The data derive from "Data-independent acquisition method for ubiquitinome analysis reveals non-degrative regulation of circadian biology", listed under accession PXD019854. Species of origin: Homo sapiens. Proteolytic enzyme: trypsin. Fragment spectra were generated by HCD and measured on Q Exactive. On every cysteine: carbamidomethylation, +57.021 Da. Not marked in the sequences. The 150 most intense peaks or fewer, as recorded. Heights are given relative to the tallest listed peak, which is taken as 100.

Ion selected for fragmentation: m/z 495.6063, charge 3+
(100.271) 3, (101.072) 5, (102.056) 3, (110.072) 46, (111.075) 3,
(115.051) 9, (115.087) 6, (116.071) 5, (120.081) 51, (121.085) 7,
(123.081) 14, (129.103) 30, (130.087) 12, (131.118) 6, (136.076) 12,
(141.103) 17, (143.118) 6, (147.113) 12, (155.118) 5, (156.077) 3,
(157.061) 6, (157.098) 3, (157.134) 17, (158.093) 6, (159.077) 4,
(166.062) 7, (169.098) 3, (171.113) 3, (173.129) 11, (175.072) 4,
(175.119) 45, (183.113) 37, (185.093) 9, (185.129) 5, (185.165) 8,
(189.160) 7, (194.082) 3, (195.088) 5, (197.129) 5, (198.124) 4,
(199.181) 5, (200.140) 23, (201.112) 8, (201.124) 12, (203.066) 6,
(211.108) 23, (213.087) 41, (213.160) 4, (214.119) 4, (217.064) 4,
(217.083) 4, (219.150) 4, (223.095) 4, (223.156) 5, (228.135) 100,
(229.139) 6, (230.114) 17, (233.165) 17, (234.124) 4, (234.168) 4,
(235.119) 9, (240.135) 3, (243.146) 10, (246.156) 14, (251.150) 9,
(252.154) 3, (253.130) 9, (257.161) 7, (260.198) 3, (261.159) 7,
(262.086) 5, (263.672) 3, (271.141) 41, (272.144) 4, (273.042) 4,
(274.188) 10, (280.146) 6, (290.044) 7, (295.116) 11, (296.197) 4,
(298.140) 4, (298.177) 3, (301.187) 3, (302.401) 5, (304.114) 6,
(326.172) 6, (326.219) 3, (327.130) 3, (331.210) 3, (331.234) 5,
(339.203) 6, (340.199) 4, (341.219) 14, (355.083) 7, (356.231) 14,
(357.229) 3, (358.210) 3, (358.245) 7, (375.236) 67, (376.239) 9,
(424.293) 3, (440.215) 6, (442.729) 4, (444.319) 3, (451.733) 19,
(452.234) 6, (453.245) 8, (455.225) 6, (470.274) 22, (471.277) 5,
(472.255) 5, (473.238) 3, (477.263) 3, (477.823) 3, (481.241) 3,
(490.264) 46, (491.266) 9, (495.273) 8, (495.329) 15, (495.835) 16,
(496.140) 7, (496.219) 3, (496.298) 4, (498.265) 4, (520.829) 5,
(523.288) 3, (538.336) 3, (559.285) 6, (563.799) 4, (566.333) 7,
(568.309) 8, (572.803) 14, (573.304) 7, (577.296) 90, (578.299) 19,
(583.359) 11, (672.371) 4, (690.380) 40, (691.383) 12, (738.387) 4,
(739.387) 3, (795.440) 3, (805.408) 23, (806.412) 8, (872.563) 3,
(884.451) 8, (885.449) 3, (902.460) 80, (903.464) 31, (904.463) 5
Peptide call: LNLK(+114.04)PDLSDTVR
Assignment confidence: 0.99
Modifications: a diglycine remnant of ubiquitin on K4 | Molecular formula: C63H109N19O22 | Mass error: -1.6 ppm | Intensity explained: 58% | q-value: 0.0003
Ions assigned:
158.093,y1-NH3
173.129,int LS-CO
175.072,int SD-CO
175.119,y1
183.113,int LS-H2O
185.093,int PD-CO
200.140,a2
201.124,int LS
203.066,int SD
211.108,b2-NH3
213.087,int PD
217.083,int DT
228.135,b2
229.139,b2 isotope
257.161,y2-NH3
274.188,y2
280.146,y5-H2O 2+
304.114,int SDT
326.172,int PDL
340.199,int K(+114.04)P
341.219,b3
356.231,int LK(+114.04)
357.229,y3-H2O
358.210,y3-NH3
375.236,y3
376.239,y3 isotope
442.729,y8-H2O 2+
451.733,y8 2+
452.234,y8 2+ isotope
455.225,int K(+114.04)PD
470.274,int NLK(+114.04)
471.277,int NLK(+114.04) isotope
472.255,y4-H2O
473.238,y4-NH3
490.264,y4
491.266,y4 isotope
559.285,y5-H2O
563.799,y9-H2O 2+
566.333,b4-NH3
568.309,int LK(+114.04)PD
572.803,y9 2+
573.304,y9 2+ isotope
577.296,y5
578.299,y5 isotope
583.359,b4
672.371,y6-H2O
690.380,y6
691.383,y6 isotope
795.440,b6
805.408,y7
806.412,y7 isotope
884.451,y8-H2O
885.449,y8-H2O isotope
902.460,y8
903.464,y8 isotope
904.463,y8 2nd isotope